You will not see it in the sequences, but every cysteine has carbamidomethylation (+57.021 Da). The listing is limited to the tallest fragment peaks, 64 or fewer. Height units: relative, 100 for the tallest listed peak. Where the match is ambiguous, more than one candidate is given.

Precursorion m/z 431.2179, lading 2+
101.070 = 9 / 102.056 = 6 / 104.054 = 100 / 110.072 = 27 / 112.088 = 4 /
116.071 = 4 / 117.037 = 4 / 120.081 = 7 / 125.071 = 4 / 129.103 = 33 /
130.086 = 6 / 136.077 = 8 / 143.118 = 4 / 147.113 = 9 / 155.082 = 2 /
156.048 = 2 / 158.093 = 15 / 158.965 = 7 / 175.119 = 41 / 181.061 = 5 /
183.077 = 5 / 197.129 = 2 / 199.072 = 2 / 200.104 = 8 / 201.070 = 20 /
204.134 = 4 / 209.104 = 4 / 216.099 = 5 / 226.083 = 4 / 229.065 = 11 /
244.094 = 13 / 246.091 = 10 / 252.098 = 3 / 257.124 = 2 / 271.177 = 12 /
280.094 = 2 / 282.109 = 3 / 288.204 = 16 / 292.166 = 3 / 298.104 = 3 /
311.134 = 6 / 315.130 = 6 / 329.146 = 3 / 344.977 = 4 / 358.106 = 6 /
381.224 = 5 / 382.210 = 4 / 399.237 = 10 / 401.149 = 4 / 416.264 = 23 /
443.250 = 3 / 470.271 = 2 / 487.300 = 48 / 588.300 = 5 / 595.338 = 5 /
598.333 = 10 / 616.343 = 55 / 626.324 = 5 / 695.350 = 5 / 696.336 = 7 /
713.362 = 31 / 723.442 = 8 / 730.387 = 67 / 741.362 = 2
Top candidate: MNEAQLR
Certainty: confident
PTMs: none | Intensity explained: 69% | Measured neutral mass: 860.421 Da | Stretches of unproven order: none
Assignments: {"101.070": "imm(Q)", "102.056": "imm(E)", "104.054": "imm(M)", "112.088": "imm(R-17)", "158.093": "y1-17", "175.119": "y1", "200.104": "internal AQ", "216.099": "internal NE-28", "226.083": "internal NE-18", "229.065": "b2-17", "244.094": "internal NE", "246.091": "b2", "271.177": "y2-17", "288.204": "y2", "311.134": "internal EAQ-18", "315.130": "internal NEA", "329.146": "internal EAQ", "358.106": "b3-17", "399.237": "y3-17", "416.264": "y3", "470.271": "y4-17", "487.300": "y4", "598.333": "y5-18", "616.343": "y5", "713.362": "y6-17", "730.387": "y6"}

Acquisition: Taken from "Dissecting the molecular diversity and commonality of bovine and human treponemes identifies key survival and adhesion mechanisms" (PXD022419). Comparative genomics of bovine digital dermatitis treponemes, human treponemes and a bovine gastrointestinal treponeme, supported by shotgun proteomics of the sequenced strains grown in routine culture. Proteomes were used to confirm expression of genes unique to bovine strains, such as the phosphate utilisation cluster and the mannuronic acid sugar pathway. Proteolysis was carried out with trypsin. Recorded on Q Exactive.